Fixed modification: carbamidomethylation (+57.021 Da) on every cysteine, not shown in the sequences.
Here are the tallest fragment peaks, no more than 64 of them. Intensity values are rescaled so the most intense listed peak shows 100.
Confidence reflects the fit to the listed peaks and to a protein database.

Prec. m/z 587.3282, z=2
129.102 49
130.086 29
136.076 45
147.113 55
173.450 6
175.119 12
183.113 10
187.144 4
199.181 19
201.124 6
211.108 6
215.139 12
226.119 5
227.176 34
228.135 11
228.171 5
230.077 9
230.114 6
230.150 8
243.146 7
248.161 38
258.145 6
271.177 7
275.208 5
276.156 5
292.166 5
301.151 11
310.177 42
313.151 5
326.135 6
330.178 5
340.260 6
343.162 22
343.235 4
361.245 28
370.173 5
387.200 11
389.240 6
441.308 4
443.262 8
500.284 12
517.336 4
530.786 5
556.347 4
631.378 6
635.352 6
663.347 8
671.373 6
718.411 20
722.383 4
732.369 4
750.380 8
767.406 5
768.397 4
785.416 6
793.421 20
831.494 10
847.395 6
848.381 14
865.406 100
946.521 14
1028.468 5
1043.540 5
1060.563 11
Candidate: INDLSNKIEK
Probability: 99%
Modifications: none
Molecular formula: C50H88N14O18
Explained intensity: 35%
Bond coverage: 9 of 9
Observed mass: 1172.642 Da
Stretches of unproven order: none
Annotated peaks: 147.11 -> y1, 129.10 -> y1-18, 130.09 -> y1-17, 343.16 -> b3, 718.41 -> y6, 946.52 -> y8, 1060.56 -> y9, 228.14 -> b2, 831.49 -> y7, 443.26 -> int LSNK, 389.24 -> y3, 211.11 -> b2-17, 258.15 -> y2-18, 631.38 -> y5, 785.42 -> b7, 326.14 -> b3-17, 330.18 -> int SNK, 767.41 -> b7-18, 276.16 -> y2, 530.79 -> y9^2+, 1043.54 -> y9-17, 517.34 -> y4, 768.40 -> b7-17
Probably mixed in: RTEIYSDYK/2 at m/z 587.79, with 310.18 -> y2, 387.20 -> b3, 500.28 -> b4, 663.35 -> b5, 750.38 -> b6, 865.41 -> b7, 1028.47 -> b8

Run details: Origin (species): Fusobacterium nucleatum subsp. nucleatum ATCC 23726. Conditions of this sample: strain: ATCC 23726; material: cells; genome: NZ_CP028109.1. Digested with trypsin. The mass spectrometer used was Orbitrap Fusion, with HCD as the fragmentation method.